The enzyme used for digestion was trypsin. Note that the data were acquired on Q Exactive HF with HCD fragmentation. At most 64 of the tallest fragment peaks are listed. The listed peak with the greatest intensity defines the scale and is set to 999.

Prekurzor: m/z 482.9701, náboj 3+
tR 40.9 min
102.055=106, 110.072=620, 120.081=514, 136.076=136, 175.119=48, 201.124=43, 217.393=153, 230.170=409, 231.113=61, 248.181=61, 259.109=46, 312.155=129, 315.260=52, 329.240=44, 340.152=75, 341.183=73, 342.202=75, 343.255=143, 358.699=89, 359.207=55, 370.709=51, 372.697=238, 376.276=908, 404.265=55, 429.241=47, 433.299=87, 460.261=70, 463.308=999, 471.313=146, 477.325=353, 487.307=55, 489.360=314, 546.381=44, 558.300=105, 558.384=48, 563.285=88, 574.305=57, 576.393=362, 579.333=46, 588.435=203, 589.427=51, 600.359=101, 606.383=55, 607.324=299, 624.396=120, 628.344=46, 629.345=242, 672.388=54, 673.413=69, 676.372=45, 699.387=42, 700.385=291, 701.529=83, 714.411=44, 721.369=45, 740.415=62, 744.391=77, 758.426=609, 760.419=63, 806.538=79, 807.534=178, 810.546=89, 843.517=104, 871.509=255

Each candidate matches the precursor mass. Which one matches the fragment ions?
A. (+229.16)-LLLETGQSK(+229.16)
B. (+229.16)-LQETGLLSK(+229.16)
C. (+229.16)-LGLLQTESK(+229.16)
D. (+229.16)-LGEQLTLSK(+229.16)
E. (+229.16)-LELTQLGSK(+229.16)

B. Count the b and y ions that match: 3 for A, 8 for B, 3 for C, 5 for D and 3 for E.

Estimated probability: 0.99
Annotated peaks:
- immonium E, 102.055
- cleaved tag, 230.170
- a(1), 315.260
- b(1), 343.255
- y(1), 376.276
- y(2), 463.308
- b(2), 471.313
- y(3)-H2O, 558.384
- y(3), 576.393
- b(3), 600.359
- b(5)-H2O, 740.415
- b(5), 758.426
- a(6), 843.517
- b(6), 871.509